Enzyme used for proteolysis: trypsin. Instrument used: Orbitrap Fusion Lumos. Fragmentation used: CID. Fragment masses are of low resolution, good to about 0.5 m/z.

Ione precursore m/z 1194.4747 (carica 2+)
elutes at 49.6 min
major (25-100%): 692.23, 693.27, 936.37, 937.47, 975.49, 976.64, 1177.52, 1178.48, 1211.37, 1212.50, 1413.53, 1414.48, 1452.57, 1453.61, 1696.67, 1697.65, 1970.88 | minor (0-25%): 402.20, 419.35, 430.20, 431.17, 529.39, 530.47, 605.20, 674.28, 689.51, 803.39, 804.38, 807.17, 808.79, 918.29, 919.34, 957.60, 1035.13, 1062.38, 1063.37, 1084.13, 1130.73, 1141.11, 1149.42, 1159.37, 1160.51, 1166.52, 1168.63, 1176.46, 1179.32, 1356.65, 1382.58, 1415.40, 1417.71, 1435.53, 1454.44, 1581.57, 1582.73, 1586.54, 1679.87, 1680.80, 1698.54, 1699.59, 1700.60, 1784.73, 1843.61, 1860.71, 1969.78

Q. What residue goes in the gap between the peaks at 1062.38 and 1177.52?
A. The separation is 115.14, consistent with aspartate (D) at residue mass 115.03.

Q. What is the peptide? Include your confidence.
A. [+229.1629]-SLVC[+57.0215]NGDSDC[+57.0215]DEDSADEDR 99%

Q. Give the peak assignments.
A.
402.20 → y3-17 or a2
419.35 → y3
430.20 → b2
529.39 → b3
605.20 → y5
674.28 → y6-18
689.51 → b4
692.23 → y6
693.27 → y6 13C
803.39 → b5
807.17 → y7
918.29 → y8-18
936.37 → y8
937.47 → y8 13C
957.60 → b7-18
975.49 → b7
976.64 → b7 13C
1062.38 → b8
1177.52 → b9
1178.48 → b9 13C
1211.37 → y10
1413.53 → y12
1435.53 → b11-17
1452.57 → b11
1581.57 → b12
1696.67 → b13
1699.59 → y15
1700.60 → y15 13C
1969.78 → b16